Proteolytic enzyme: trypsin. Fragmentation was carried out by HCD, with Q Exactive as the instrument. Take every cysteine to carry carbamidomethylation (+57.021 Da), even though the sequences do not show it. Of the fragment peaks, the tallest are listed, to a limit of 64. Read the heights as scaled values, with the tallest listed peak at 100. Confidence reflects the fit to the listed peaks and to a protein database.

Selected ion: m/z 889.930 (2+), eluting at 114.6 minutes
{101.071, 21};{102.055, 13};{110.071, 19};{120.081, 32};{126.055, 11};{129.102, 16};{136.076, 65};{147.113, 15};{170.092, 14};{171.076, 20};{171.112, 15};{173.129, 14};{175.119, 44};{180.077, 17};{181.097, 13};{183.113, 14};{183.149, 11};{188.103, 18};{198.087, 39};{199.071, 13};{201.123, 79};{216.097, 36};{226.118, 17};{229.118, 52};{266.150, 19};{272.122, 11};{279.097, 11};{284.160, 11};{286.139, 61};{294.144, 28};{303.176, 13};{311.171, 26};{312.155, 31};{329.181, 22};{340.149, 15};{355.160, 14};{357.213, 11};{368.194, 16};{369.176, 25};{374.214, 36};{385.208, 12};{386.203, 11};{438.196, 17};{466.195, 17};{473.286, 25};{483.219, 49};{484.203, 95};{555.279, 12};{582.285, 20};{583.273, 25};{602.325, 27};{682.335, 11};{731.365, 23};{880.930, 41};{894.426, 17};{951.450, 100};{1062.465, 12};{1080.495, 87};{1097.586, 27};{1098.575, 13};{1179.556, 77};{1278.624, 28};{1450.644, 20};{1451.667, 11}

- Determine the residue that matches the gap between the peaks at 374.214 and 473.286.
  Observed difference: 99.072. Matching residue: valine (V). Residue mass: 99.068.

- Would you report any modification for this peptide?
  No, there is none to report.

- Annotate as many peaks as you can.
  101.071 a1, 102.055 imm E, 136.076 imm Y, 171.112 int(LG), 173.129 int(SL-CO), 175.119 y1, 183.113 int(SL-H2O), 188.103 a2, 198.087 b2-H2O, 199.071 b2-NH3, 201.123 int(SL), 216.097 b2, 229.118 int(VE), 272.122 int(GDV), 286.139 int(LGD), 303.176 y2, 311.171 b3-H2O, 312.155 b3-NH3, 329.181 b3, 368.194 b4-H2O, 369.176 b4-NH3, 374.214 y3, 385.208 int(LGDV), 386.203 b4, 473.286 y4, 483.219 b5-H2O, 484.203 b5-NH3, 582.285 b6-H2O, 583.273 b6-NH3, 602.325 y5, 682.335 b7-NH3, 731.365 y6, 880.930 prec-H2O^2, 894.426 y7, 951.450 y8, 1080.495 y9, 1179.556 y10, 1278.624 y11

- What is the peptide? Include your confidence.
    QSLGDVVEGYEEVAQR (confident, 99%)

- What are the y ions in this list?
  y1, y2, y3, y4, y5, y6, y7, y8, y9, y10 and y11.

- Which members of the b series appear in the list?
  b2, b3 and b4.